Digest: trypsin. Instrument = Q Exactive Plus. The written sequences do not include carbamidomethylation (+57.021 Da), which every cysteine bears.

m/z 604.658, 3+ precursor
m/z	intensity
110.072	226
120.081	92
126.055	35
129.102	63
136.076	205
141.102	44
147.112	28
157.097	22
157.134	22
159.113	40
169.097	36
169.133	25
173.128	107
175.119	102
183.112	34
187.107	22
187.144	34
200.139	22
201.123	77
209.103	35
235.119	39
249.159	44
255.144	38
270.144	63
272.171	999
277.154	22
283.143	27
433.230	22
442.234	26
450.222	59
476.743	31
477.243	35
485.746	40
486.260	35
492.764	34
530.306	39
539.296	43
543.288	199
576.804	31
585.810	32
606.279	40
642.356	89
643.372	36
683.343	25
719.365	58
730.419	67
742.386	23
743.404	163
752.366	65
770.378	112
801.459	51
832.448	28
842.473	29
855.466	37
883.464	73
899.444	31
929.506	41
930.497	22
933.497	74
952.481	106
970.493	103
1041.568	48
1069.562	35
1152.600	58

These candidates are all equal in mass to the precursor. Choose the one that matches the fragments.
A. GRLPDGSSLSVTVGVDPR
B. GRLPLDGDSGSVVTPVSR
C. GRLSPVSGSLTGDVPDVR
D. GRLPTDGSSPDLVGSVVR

A (GRLPDGSSLSVTVGVDPR). Ion types: b and y; matched: 16 for A, 1 for B, 2 for C and 1 for D.

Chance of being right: 0.99
What each peak is: internal VG-28 (129.102), internal VG (157.097), internal SV-28 (159.113), internal SV-18 (169.097), internal SL-28 (173.128), y1 (175.119), internal SL-18 (183.112), internal SV (187.107), internal SL (201.123), y2-17 (255.144), y2 (272.171), b9-18(2+) (433.230), b9(2+) (442.234), b10-18(2+) (476.743), b10-18(2+) M+1 (477.243), b10(2+) (485.746), b5 (539.296), y5 (543.288), b12-18(2+) (576.804), b12(2+) (585.810), y6 (642.356), b7 (683.343), a8 (742.386), y7 (743.404), b8-18 (752.366), b8 (770.378), y8 (842.473), a9 (855.466), b9 (883.464), y9 (929.506), b10-18 (952.481), b10 (970.493), a11 (1041.568), b11 (1069.562), b12-18 (1152.600)